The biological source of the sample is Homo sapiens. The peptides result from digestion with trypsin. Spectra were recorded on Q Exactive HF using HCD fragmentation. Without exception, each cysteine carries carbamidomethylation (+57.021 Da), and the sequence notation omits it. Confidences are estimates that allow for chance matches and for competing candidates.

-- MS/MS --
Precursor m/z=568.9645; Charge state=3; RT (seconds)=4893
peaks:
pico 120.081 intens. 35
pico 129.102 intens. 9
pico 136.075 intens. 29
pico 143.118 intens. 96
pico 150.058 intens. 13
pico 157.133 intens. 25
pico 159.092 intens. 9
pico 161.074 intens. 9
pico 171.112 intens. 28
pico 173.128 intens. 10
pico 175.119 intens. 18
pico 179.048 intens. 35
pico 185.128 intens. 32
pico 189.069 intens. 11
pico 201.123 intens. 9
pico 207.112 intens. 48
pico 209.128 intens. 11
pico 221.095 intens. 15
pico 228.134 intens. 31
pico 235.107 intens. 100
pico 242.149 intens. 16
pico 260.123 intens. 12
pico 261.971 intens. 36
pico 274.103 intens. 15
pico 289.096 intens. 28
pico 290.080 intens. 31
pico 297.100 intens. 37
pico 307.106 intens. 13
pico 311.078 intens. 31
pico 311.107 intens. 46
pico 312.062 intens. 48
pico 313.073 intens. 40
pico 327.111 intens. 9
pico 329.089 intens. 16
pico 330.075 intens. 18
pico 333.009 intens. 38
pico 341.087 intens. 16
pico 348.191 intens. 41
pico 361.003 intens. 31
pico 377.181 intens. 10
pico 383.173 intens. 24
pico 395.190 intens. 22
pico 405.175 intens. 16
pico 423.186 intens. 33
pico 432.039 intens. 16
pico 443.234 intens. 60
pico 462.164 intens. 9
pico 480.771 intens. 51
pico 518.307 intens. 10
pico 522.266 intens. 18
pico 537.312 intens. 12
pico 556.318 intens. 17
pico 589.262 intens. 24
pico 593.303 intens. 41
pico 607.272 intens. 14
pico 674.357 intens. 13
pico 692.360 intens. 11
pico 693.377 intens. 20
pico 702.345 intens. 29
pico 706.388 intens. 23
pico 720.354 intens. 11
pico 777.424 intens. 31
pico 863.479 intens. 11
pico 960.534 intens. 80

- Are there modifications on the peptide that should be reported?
  Nope.

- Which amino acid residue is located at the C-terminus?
  Arginine (R)

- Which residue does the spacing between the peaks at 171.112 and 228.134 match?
  They sit 57.022 apart, and that matches glycine (G) (residue mass 57.021).

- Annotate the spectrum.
  143.118 (a2), 171.112 (b2), 175.119 (y1), 228.134 (b3), 274.103 (internal ASD), 443.234 (y5), 480.771 (y10^2), 518.307 (internal PGLHL), 537.312 (y11^2), 556.318 (y6), 693.377 (y7), 863.479 (y9), 960.534 (y10)

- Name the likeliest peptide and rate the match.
  AVGMASDIPGLHLPGGGR - almost certain, 99%

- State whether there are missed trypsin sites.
  The peptide contains none.